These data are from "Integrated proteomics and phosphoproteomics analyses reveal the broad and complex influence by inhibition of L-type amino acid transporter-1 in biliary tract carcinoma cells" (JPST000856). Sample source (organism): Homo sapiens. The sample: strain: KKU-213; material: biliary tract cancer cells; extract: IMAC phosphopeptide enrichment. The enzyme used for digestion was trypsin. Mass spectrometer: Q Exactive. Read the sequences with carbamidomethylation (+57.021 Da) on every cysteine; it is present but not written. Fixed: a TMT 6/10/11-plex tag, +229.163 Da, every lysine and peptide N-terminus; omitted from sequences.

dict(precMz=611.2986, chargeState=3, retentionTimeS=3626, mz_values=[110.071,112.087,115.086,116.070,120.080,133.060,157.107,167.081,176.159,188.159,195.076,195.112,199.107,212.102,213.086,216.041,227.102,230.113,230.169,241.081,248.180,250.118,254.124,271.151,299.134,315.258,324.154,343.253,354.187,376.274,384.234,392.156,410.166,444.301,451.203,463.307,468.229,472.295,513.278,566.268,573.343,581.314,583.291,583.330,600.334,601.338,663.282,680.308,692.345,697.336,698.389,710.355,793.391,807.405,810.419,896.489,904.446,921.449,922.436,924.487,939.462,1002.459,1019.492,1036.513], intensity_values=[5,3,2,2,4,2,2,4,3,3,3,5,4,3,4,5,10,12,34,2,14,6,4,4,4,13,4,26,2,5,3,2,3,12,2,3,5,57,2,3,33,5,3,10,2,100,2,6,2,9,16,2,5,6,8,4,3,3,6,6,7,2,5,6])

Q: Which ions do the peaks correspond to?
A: y1 +N at 133.060 | y2 +P at 230.113 | b1 +L at 343.253 | b2 +E at 472.295 | b3 +E at 601.338 | b4 +P at 698.389 | b6 +PE at 924.487 | y2-H2O at 212.102 | y2-NH3 at 213.086 | y3-H3PO4 at 299.134 | y5-H3PO4 at 583.291 | y6-H3PO4 at 697.336 | y7-H3PO4 at 810.419 | y8-H3PO4 at 939.462 | y9-H3PO4 at 1036.513 | b3-H2O at 583.330 | a1 at 315.258 | a2 at 444.301 | a3 at 573.343 | a6 at 896.489 | PP internal at 195.112 | EP-CO internal at 199.107 | EP internal at 227.102 | NR internal at 271.151 | EPP internal at 324.154 | LNR internal at 384.234 | ELNR internal at 513.278 | imm R-NH3 at 112.087 | intact tag at 230.169

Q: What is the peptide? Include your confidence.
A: LEEPPELNRQS[+79.9663]PN
Assignment confidence: almost certain, 99%

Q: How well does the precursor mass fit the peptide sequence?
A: Calculation gives m/z 611.2978, hence an error of +1.3 ppm.

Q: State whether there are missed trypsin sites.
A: Missed cleavage count: 1; located after R9.